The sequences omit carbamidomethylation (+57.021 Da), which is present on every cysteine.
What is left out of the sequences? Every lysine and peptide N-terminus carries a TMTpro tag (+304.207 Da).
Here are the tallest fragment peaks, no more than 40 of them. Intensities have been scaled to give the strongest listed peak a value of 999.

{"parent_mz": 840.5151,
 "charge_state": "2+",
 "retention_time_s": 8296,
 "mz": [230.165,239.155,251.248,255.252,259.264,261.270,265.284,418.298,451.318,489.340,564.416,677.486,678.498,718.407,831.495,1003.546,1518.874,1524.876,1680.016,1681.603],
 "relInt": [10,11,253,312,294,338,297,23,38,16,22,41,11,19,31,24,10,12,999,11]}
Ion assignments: 451.318 is y1 +K, 677.486 is y3 +LL, 418.298 is b1 +L, 489.340 is b2 +A, 718.407 is b5 +GGD, 831.495 is b6 +L, 1003.546 is b8 +GD, 1680.016 is parent
Sequences that fit:
- LAGGDLGDLLK [probable]
Theoretical neutral mass: 1679.0115 Da; Precursor mass error: +2.5 ppm; Observed mass: 1679.016 Da

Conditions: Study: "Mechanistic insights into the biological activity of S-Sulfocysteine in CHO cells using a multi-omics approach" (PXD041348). The sample under study is from Cricetulus griseus. Experimental condition: run type: fraction series; strain: CHO-K1 GS; material: cells; extract: tryptic peptides, high pH reversed-phase fraction; fraction: fraction 3. Digestion enzyme: trypsin. Instrument for these spectra: timsTOF Pro.